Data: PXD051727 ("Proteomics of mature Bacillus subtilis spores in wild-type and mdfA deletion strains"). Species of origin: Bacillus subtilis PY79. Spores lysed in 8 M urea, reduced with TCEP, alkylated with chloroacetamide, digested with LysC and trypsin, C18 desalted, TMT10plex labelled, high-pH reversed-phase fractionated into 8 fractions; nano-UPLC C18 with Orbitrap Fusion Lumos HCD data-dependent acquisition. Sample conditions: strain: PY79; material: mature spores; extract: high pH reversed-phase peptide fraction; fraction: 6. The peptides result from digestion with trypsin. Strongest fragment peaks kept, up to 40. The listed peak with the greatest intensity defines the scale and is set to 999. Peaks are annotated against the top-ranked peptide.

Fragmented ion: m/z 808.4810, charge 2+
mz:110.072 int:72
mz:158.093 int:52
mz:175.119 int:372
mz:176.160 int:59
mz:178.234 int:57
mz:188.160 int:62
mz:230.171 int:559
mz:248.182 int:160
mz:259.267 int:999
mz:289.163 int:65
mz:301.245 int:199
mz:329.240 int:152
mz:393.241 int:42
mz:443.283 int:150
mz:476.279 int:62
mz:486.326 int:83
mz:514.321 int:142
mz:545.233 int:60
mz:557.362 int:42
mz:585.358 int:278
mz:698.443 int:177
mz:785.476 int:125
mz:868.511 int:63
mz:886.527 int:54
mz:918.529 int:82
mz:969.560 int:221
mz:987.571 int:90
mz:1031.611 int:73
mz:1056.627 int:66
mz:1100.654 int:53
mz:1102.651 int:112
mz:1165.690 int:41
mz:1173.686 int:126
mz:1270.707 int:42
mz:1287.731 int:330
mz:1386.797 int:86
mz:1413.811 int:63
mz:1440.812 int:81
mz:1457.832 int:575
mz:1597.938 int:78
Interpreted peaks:
- y1, 175.119
- y8, 918.529
- y9, 1031.611
- y10, 1102.651
- y11, 1173.686
- y12, 1287.731
- b1, 329.240
- b2, 443.283
- b3, 514.321
- b4, 585.358
- b5, 698.443
- b6, 785.476
- b7, 886.527
- b8, 987.571
- b9, 1100.654
- y1-NH3, 158.093
- y12-NH3, 1270.707
- b7-H2O, 868.511
- b8-H2O, 969.560
- a1, 301.245
- a3, 486.326
- a4, 557.362
- whole tag, 230.171
Peptide call: [+229.1629]-VNAAISTTLLLDR
Posterior probability: 0.99
Could also be: n/a
Modifications: a TMT 6/10/11-plex tag on the N-terminus; Theoretical neutral mass: 1614.9508 Da; Matched intensity: 58%; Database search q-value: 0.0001